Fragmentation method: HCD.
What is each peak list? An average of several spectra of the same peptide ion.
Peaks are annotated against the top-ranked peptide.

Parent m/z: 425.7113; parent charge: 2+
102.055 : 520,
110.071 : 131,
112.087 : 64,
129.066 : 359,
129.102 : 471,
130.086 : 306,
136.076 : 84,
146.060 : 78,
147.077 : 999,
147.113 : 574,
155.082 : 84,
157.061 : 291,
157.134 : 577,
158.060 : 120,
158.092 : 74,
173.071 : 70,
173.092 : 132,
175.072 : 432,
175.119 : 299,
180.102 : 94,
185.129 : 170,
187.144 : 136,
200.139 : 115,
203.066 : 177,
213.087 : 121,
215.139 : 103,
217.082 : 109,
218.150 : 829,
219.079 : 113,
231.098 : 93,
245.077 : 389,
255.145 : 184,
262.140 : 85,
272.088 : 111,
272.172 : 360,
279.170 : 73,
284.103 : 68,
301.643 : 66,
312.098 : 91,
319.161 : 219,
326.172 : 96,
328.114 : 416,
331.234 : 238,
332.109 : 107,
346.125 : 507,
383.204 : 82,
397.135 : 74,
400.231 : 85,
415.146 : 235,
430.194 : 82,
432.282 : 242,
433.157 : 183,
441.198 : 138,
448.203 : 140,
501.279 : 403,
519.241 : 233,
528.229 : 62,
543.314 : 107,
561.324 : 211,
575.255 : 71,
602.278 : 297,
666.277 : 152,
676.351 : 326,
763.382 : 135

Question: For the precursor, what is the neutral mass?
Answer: Neutral mass = 2 × (m/z − 1.00728) = 849.408 Da.

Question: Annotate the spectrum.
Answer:
mz,ion
147.113,y1+
218.150,y2+
331.234,y3+
432.282,y4+
561.324,y5+
676.351,y6+
763.382,y7+
175.072,b2+
129.102,y1-H2O+
130.086,y1-NH3+
200.139,y2-H2O+
543.314,y5-H2O+
157.061,b2-H2O+
272.088,b3-H2O+
147.077,a2+
328.114,int(DET-H2O)
332.109,int(SDE)
346.125,int(DET)
433.157,int(SDET)
102.055,imm E

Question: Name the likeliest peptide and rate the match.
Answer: SSDETIAK
Estimated confidence: 99%
Also possible: none close

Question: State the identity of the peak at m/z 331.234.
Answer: The signal at m/z 331.234 corresponds to y3+, namely the last 3 residues (IAK), charge 1+.

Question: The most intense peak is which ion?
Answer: The peak at m/z 147.077 is assigned to a2+, which represents the first 2 residues (SS), charge 1+, minus CO.